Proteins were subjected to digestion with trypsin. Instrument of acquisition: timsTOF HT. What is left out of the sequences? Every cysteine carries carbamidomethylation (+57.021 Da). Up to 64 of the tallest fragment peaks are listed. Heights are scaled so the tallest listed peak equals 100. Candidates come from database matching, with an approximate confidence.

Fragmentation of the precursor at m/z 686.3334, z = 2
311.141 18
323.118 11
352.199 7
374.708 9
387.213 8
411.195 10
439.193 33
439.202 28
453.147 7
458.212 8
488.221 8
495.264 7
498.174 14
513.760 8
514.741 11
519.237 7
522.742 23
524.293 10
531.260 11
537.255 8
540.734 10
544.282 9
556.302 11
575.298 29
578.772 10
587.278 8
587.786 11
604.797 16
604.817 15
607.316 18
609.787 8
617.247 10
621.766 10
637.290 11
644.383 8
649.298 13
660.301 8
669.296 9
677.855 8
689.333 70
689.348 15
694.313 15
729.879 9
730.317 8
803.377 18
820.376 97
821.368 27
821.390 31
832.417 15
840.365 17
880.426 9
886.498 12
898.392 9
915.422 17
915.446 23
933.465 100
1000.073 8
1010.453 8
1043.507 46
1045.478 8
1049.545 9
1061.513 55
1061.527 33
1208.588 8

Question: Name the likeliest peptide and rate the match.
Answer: YFQIMNSHFGK (99%)

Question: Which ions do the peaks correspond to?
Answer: 575.298 y5; 689.333 y6; 820.376 y7; 933.465 y8; 1061.513 y9; 531.260 y9 2+; 1208.588 y10; 604.797 y10 2+; 311.141 b2; 439.193 b3; 915.446 y8-H2O; 1043.507 y9-H2O; 522.742 y9-NH3 2+; 411.195 a3

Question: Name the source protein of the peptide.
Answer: M1 family peptidase (D1632_02925, A0A3M7LHB6), residues 304 to 314 (other genes whose proteins hold it: 1).

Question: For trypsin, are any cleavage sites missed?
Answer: None.

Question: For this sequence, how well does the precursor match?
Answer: The theoretical m/z is 686.3293, which gives an error of +5.9 ppm.